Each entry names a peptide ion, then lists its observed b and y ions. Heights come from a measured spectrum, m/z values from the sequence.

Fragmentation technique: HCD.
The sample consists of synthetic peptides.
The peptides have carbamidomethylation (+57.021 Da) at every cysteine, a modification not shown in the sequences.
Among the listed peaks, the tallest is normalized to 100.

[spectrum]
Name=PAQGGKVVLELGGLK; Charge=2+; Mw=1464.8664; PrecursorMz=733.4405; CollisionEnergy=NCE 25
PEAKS
147.1128;43.99 y1+, 169.0972;18.01 b2+, 260.1969;12.00 y2+
297.1557;54.00 b3+, 317.2183;10.00 y3+, 354.1772;17.00 b4+
374.2398;56.01 y4+, 411.1987;5.00 b5+, 487.3239;37.99 y5+
539.2936;34.01 b6+, 546.8242;6.00 b11++, 603.8457;28.00 b13++
616.3665;45.00 y6+, 638.3621;22.00 b7+, 649.3956;100.00 y13++
660.3877;20.00 b14++, 684.9141;81.01 y14++, 729.4505;24.00 y7+
737.4304;18.01 b8+, 828.5189;41.99 y8+, 850.5145;16.00 b9+
927.5873;54.98 y9+, 979.5571;22.00 b10+, 1055.6823;14.00 y10+
1112.7037;18.01 y11+, 1169.7252;64.01 y12+, 1206.6841;18.99 b13+
1297.7838;7.00 y13+, 1319.7682;14.00 b14+, 1368.8209;5.00 y14+

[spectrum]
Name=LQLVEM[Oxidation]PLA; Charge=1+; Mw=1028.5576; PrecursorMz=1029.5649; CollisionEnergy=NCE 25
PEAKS
242.1499;13.00 b2+, 300.1918;38.99 y3+, 355.2340;23.00 b3+
447.2272;42.99 y4+, 454.3024;16.00 b4+, 576.2698;21.00 y5+
583.3450;18.01 b5+, 675.3382;8.00 y6+, 730.3804;100.00 b6+
788.4222;15.00 y7+, 827.4332;8.00 b7+, 940.5172;25.00 b8+

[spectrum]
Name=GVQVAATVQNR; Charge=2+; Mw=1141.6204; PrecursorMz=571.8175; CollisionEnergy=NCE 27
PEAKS
157.0972;15.00 b2+, 175.1190;2.00 y1+, 285.1557;83.98 b3+
289.1619;6.00 y2+, 344.6905;1.00 y6++, 380.2090;1.00 y7++
384.2242;24.00 b4+, 417.2205;17.00 y3+, 455.2613;15.00 b5+
493.7725;8.00 y9++, 516.2889;18.99 y4+, 526.2984;7.00 b6+
617.3365;39.99 y5+, 627.3461;3.00 b7+, 688.3737;71.00 y6+
759.4108;100.00 y7+, 858.4792;47.00 y8+, 986.5378;6.00 y9+

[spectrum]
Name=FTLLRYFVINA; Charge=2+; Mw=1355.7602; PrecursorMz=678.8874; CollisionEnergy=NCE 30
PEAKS
204.0979;64.01 y2+, 249.1234;13.00 b2+, 317.1819;13.00 y3+
471.2658;7.00 b7++, 520.8000;7.00 b8++, 631.3926;11.00 b5+
794.4559;15.00 b6+, 882.4832;6.00 y7+, 941.5244;35.01 b7+
995.5673;6.00 y8+, 1040.5928;100.00 b8+, 1108.6514;12.00 y9+
1153.6769;68.02 b9+

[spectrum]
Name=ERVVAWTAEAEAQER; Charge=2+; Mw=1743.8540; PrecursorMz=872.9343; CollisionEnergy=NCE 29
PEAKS
175.1190;46.00 y1+, 286.1510;14.00 b2+, 385.2194;9.00 b3+
484.2878;9.00 b4+, 503.2572;39.99 y4+, 555.3250;6.00 b5+
557.2880;8.00 b10++, 703.3369;24.00 y6+, 741.4042;7.00 b6+
808.4130;100.00 y14++, 903.4166;13.00 y8+, 913.4890;9.00 b8+
1004.4644;27.00 y9+, 1042.5316;24.00 b9+, 1113.5687;8.00 b10+
1190.5437;22.00 y10+, 1242.6113;28.00 b11+, 1261.5808;26.00 y11+
1360.6492;11.00 y12+, 1459.7175;18.99 y13+, 1570.7496;14.00 b14+

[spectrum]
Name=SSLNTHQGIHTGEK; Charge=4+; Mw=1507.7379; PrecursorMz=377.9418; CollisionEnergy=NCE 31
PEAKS
147.1128;74.02 y1+, 175.0713;64.01 b2+, 276.1554;18.99 y2+
286.1454;21.00 y5++, 333.1768;39.99 y3+, 336.1737;11.00 y9+++
371.1981;9.00 y7++, 402.1983;10.00 b4+, 407.8705;6.00 y11+++
434.2245;100.00 y4+, 435.2274;18.01 y8++, 445.5652;21.00 y12+++
503.7569;85.99 y9++, 554.2807;46.00 y10++, 571.2834;54.98 y5+
611.3022;58.01 y11++, 741.3890;60.99 y7+, 869.4476;49.00 y8+

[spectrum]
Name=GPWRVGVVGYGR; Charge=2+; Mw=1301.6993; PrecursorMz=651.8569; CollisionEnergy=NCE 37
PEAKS
155.0815;39.99 b2+, 175.1190;52.00 y1+, 232.1404;7.00 y2+
341.1608;14.00 b3+, 395.2037;7.00 y3+, 452.2252;25.00 y4+
481.7802;10.00 y9++, 497.2619;24.00 b4+, 551.2936;31.01 y5+
596.3303;4.00 b5+, 623.3462;3.00 y11++, 650.3621;14.00 y6+
653.3518;6.00 b6+, 707.3835;100.00 y7+, 752.4202;28.00 b7+
806.4519;91.02 y8+, 851.4886;17.00 b8+, 908.5101;35.01 b9+
1071.5735;8.00 b10+, 1128.5948;13.00 b11+

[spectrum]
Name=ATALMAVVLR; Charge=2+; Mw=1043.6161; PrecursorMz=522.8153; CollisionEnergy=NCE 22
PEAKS
173.0921;26.00 b2+, 175.1190;9.00 y1+, 244.1292;24.00 b3+
288.2030;10.00 y2+, 344.7124;4.00 y6++, 357.2133;37.01 b4+
387.2714;23.00 y3+, 401.2544;7.00 y7++, 436.7729;6.00 y8++
486.3398;35.01 y4+, 488.2537;20.00 b5+, 557.3770;85.01 y5+
559.2908;8.00 b6+, 658.3593;8.00 b7+, 688.4174;100.00 y6+
757.4277;2.00 b8+, 801.5015;42.99 y7+, 872.5386;48.00 y8+
973.5863;3.00 y9+

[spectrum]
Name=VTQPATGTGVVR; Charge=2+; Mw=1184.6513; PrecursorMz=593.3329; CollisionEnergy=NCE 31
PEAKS
175.1190;4.00 y1+, 201.1234;4.00 b2+, 329.1819;2.00 b3+
429.2456;13.00 y9++, 430.2773;3.00 y4+, 531.3250;2.00 y5+
588.3464;10.00 y6+, 689.3940;9.00 y7+, 760.4312;8.00 y8+
857.4839;100.00 y9+, 985.5425;6.00 y10+

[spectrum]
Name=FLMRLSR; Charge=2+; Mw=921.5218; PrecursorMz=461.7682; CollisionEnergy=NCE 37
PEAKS
175.1190;100.00 y1+, 261.1598;24.67 b2+, 331.6920;10.39 y5++
375.2350;25.98 y3+, 388.2340;12.99 y6++, 548.3013;15.59 b4+
661.3854;3.90 b5+, 662.3766;7.79 y5+, 748.4174;10.39 b6+

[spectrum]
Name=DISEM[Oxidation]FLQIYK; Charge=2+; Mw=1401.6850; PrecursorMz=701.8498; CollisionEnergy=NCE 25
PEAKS
147.1128;46.00 y1+, 229.1183;85.99 b2+, 310.1761;89.01 y2+
316.1503;22.00 b3+, 423.2602;50.00 y3+, 445.1929;7.00 b4+
479.7570;29.00 y7++, 544.2783;10.00 y8++, 551.3188;58.01 y4+
587.7943;97.02 y9++, 592.2283;10.00 b5+, 644.3363;5.00 y10++
664.4028;33.01 y5+, 739.2967;13.00 b6+, 811.4713;48.00 y6+
852.3808;10.00 b7+, 958.5067;54.00 y7+, 980.4393;10.00 b8+
1087.5492;24.00 y8+, 1093.5234;11.00 b9+, 1174.5813;100.00 y9+
1256.5868;4.00 b10+

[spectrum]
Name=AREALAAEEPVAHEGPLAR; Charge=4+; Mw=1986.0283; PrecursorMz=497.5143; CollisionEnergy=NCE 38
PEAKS
175.1190;17.00 y1+, 228.1455;5.00 b2+, 228.6501;2.00 y4++
246.1561;4.00 y2+, 257.1608;9.00 y5++, 306.6768;2.00 b6++
349.5296;9.00 y10+++, 357.1881;11.00 b3+, 359.2401;3.00 y3+
390.2116;37.99 y7++, 425.7301;30.00 y8++, 428.2252;37.99 b4+
456.2929;12.00 y4+, 475.2643;12.00 y9++, 513.3143;100.00 y5+
523.7907;54.98 y10++, 541.3093;54.98 b5+, 569.2986;1.00 b11++
588.3120;3.00 y11++, 612.3464;72.02 b6+, 642.3569;56.98 y6+
652.8333;3.00 y12++, 683.3835;35.01 b7+, 688.3519;2.00 y13++
779.4158;45.00 y7+, 780.4125;13.00 y15++, 812.4261;24.00 b8+
850.4530;45.00 y8+, 941.4687;4.00 b9+, 949.5214;10.00 y9+
1046.5741;16.00 y10+, 1175.6167;1.00 y11+

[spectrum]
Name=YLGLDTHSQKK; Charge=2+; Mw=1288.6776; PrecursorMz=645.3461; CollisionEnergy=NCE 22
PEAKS
147.1128;16.00 y1+, 275.2078;8.00 y2+, 277.1547;30.00 b2+
334.1761;17.00 b3+, 403.2664;2.00 y3+, 447.2602;6.00 b4+
478.7616;6.00 y8++, 490.2984;11.00 y4+, 507.2724;100.00 y9++
562.2871;21.00 b5+, 563.8144;37.01 y10++, 572.2933;14.00 b10++
627.3573;15.00 y5+, 663.3348;3.00 b6+, 728.4050;29.00 y6+
800.3937;6.00 b7+, 843.4319;34.01 y7+, 887.4258;3.00 b8+
956.5160;6.00 y8+, 1013.5374;64.99 y9+, 1015.4843;6.00 b9+
1143.5793;15.00 b10+

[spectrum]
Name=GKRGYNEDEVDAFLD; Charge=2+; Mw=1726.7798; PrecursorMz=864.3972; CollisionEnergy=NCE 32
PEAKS
134.0448;3.00 y1+, 186.1237;3.00 b2+, 247.1288;29.00 y2+
342.2248;5.00 b3+, 394.1973;5.00 y3+, 460.7147;13.00 b8++
525.2360;34.01 b9++, 562.3096;4.00 b5+, 574.7702;21.00 b10++
632.2836;100.00 b11++, 667.8022;87.99 b12++, 676.3525;8.00 b6+
741.3364;43.99 b13++, 797.8784;14.00 b14++, 805.3951;14.00 b7+
920.4221;23.00 b8+, 1049.4647;28.00 b9+, 1148.5331;12.00 b10+
1263.5601;39.99 b11+, 1334.5972;36.01 b12+, 1481.6655;20.00 b13+